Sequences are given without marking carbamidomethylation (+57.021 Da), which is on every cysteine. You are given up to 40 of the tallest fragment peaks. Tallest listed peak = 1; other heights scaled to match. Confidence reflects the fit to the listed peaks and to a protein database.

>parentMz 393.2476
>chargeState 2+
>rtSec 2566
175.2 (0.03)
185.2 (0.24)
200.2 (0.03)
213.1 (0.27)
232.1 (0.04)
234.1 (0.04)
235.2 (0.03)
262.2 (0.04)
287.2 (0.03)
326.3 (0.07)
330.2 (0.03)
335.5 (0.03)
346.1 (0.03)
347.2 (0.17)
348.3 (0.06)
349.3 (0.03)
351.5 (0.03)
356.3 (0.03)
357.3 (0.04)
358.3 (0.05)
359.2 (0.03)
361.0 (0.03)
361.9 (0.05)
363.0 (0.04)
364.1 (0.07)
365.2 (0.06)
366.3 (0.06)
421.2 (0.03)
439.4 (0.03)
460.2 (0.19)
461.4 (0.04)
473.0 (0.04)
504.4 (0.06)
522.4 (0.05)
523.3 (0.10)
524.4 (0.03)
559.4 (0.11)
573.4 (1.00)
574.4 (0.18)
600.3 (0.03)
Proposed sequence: IVLIDGR, probability 99%
Mods: none; Monoisotopic mass: 784.4807 Da; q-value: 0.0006; Measured neutral mass: 784.481 Da; Residues the ladder does not order: I1-V2
Identified fragments: {"y1": 175.2, "y2": 232.1, "y3": 347.2, "y4": 460.2, "y5": 573.4, "b2": 213.1, "b3": 326.3, "b4": 439.4, "a2": 185.2, "y4 13C": 461.4, "y5 13C": 574.4}

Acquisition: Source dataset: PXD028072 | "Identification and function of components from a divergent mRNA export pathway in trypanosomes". The sample was taken from Trypanosoma cruzi Dm28c. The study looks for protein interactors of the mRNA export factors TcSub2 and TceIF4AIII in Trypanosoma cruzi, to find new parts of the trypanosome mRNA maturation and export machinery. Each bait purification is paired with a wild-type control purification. The sample: strain: Dm28c; treatment: pull-down bait TcSub2. The digestion used trypsin. These spectra were measured on LTQ Orbitrap XL ETD. The fragment scans are low resolution (about ±0.5 m/z).